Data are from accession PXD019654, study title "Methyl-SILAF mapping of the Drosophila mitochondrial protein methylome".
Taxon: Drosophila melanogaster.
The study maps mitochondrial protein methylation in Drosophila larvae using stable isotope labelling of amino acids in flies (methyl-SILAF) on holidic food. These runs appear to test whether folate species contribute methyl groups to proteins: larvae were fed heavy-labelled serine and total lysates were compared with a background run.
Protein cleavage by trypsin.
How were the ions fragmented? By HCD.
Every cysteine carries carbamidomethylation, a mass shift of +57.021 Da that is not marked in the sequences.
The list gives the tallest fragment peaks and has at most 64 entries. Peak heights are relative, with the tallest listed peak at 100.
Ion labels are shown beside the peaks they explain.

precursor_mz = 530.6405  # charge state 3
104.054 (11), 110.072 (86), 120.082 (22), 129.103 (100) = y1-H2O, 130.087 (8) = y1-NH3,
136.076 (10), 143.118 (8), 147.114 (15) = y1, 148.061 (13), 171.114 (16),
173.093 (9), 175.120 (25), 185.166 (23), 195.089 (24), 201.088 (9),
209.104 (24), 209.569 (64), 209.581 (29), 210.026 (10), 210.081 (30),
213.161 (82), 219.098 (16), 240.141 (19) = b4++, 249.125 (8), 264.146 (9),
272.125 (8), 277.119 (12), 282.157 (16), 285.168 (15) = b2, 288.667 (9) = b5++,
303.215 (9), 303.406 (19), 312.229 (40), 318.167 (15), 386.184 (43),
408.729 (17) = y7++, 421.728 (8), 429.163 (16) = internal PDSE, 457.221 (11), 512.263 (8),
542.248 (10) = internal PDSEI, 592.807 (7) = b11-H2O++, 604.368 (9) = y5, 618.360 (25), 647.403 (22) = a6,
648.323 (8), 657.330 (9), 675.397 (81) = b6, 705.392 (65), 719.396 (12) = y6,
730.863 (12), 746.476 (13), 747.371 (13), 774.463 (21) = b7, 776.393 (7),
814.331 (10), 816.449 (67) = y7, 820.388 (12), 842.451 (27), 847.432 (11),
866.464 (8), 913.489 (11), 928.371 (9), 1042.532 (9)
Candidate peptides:
1. RQPPPVVPDSEIKK - very strong, 99%
Mods: none
Theoretical neutral mass: 1588.8937 Da
Error: +3.8 ppm
Cleavages seen: 8 of 13
Protein: LD05679p (Lipt1, Q8SX78)
Residues: 45-58
Organism: Drosophila melanogaster
Observed mass: 1588.900 Da
Probably co-isolated: KFEAAEAHSSGLVSR (3+), giving 175.120 -> y1; 618.360 -> y6; 705.392 -> y7; 747.371 -> b7; 842.451 -> y8; 913.489 -> y9; 1042.532 -> y10